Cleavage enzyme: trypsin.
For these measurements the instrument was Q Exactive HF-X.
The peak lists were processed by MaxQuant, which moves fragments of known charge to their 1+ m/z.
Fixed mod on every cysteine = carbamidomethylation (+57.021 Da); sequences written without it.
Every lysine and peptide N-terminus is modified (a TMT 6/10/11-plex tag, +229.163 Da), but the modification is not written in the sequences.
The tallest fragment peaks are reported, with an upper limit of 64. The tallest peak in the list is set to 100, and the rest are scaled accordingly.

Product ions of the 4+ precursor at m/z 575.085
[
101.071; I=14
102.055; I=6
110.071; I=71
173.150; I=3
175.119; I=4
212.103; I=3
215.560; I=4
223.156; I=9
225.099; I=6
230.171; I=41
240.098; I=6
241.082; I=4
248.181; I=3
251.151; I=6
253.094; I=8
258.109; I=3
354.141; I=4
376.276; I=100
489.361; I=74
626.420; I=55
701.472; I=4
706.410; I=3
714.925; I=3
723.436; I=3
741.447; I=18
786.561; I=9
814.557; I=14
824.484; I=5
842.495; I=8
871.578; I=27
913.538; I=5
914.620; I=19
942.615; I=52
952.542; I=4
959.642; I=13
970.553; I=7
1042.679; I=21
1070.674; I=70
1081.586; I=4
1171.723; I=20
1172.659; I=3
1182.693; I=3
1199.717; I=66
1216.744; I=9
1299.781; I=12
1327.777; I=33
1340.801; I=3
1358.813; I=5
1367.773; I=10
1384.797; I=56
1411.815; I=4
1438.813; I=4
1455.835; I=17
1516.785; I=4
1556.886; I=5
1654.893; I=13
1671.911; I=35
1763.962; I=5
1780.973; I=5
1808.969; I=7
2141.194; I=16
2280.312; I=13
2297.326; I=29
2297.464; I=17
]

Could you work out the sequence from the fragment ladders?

Taking the precursor at m/z 575.085 with its charge of 4+, we get a neutral mass of 2296.311 Da.

y series from the C-terminal end, starting value H2O + H+ (19.018):
y1 376.276: +357.258 = K(+229.16)
y2 489.361: +113.085 = L/I
y3 626.420: +137.059 = H
y4 741.447: +115.027 = D
y5 842.495: +101.048 = T
y6 913.538: +71.043 = A
y7 970.553: +57.015 = G
Going from the last y ion to the whole peptide (MH+): 1326.77 = a gap, not read here

We read the b series from the N-terminus, starting from a proton (1.007):
b(n) 701.472: +700.465 = a gap, perhaps K(+229.16) + N, after taking off the terminal +229.16
b(n) 814.557: +113.085 = L/I
b(n) 871.578: +57.021 = G
b(n) 942.615: +71.037 = A
b(n) 1070.674: +128.059 = Q
b(n) 1199.717: +129.043 = E
b(n) 1327.777: +128.060 = Q
b(n) 1384.797: +57.020 = G
b(n) 1455.835: +71.038 = A
b(n) 1556.886: +101.051 = T
b(n) 1671.911: +115.025 = D
b(n) 1808.969: +137.058 = H
Difference between MH+ less water and the last b ion: 470.34 = a gap, perhaps K(+229.16) + L/I

The steps fix [700.465 Da]LGAQEQGATDHLK, where a mass stands for residues that they leave open. Mass does not tell L from I, so L stands for either.

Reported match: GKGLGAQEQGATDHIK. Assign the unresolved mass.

- (tmt)-GK(tmt)G: calculated 700.464, observed 700.465
The whole peptide comes to 2296.311 Da, against 2296.311 measured.

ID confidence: 0.99
Labelled peaks: imm. Q = 101.07, imm. E = 102.06, imm. H = 110.07, internal HI-CO = 223.16, internal DH-CO = 225.10, whole tag = 230.17, internal QE-H2O = 240.10, internal HI = 251.15, internal DH = 253.09, internal QE = 258.11, internal TDH = 354.14, y1 = 376.28, y2 = 489.36, y3 = 626.42, b3 = 701.47, y4-H2O = 723.44, y4 = 741.45, a4 = 786.56, b4 = 814.56, y5-H2O = 824.48, y5 = 842.50, b5 = 871.58, y6 = 913.54, a6 = 914.62, b6 = 942.62, y7-H2O = 952.54, y7 = 970.55, a7 = 1042.68, b7 = 1070.67, y8-NH3 = 1081.59, a8 = 1171.72, b8-NH3 = 1182.69, b8 = 1199.72, a9 = 1299.78, b9 = 1327.78, b10-NH3 = 1367.77, b10 = 1384.80, b11-NH3 = 1438.81, b11 = 1455.84, b12 = 1556.89, b13-NH3 = 1654.89, b13 = 1671.91, a14 = 1780.97, b14 = 1808.97, p = 2297.33